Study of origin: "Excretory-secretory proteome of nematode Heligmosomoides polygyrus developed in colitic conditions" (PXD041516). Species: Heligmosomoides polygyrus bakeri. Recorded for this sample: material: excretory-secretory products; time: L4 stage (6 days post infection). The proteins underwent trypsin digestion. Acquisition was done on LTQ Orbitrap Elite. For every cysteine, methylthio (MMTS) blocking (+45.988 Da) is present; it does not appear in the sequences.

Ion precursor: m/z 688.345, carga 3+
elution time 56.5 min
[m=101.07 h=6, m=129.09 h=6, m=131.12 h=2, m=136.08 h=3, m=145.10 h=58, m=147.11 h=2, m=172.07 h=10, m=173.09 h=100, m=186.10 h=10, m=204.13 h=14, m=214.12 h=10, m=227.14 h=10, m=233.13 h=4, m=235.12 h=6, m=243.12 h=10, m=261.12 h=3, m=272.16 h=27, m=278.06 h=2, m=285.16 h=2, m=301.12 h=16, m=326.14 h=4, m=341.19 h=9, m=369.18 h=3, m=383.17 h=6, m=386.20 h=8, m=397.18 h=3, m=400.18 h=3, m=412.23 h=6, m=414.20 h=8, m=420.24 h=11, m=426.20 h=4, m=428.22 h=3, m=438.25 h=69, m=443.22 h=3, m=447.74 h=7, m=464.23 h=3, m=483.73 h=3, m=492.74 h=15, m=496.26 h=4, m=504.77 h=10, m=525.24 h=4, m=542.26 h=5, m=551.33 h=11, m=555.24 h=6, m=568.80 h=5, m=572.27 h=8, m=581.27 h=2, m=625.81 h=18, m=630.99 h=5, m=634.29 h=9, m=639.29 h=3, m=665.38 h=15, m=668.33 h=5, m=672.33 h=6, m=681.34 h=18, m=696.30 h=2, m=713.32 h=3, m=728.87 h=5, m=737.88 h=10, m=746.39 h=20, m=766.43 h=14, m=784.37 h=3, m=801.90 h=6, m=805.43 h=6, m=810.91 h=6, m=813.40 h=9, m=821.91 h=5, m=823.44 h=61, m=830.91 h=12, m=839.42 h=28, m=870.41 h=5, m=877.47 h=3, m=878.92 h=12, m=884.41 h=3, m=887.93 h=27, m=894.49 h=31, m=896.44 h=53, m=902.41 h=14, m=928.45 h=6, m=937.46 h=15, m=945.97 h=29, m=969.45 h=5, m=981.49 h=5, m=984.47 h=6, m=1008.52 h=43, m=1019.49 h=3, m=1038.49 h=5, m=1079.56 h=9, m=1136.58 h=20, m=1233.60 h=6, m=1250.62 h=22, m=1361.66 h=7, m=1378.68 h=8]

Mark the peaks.
147.11 -> y1 +K, 341.19 -> y3 +HG, 438.25 -> y4 +P, 551.33 -> y5 +L, 665.38 -> y6 +N, 766.43 -> y7 +T, 823.44 -> y8 +G, 412.23 -> y8(2+), 894.49 -> y9 +A, 447.74 -> y9(2+), 1008.52 -> y10 +N, 504.77 -> y10(2+), 1079.56 -> y11 +A, 1136.58 -> y12 +G, 568.80 -> y12(2+), 1250.62 -> y13 +N, 625.81 -> y13(2+), 1378.68 -> y14 +Q, 746.39 -> y15(2+) +L, 810.91 -> y16(2+) +Q(deam), 839.42 -> y17(2+) +G, 896.44 -> y18(2+) +N, 945.97 -> y19(2+) +V, 630.99 -> y19(3+), 981.49 -> y20(2+) +A, 173.09 -> b2 +TA, 272.16 -> b3 +V, 386.20 -> b4 +N, 443.22 -> b5 +G, 572.27 -> b6 +Q(deam), 813.40 -> b8 +LQ, 984.47 -> b10 +NG, 420.24 -> y4-H2O, 805.43 -> y8-H2O, 496.26 -> y10-NH3(2+), 1233.60 -> y13-NH3, 1361.66 -> y14-NH3, 681.34 -> y14-NH3(2+), 737.88 -> y15-NH3(2+), 801.90 -> y16-H2O(2+), 830.91 -> y17-NH3(2+), 887.93 -> y18-NH3(2+), 937.46 -> y19-NH3(2+), 369.18 -> b4-NH3, 426.20 -> b5-NH3, 555.24 -> b6-NH3, 668.33 -> b7-NH3, 1038.49 -> b11-NH3, 145.10 -> a2, 214.12 -> internal VN, 235.12 -> internal PH, 285.16 -> internal AVN, 400.18 -> internal VNGQ(deam), 414.20 -> internal NGQ(deam)L, 428.22 -> internal GQ(deam)LQ, 101.07 -> immonium Q

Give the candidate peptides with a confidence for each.
TAVNGQ(deam)LQNGANAGTNLPHGK, probability 0.99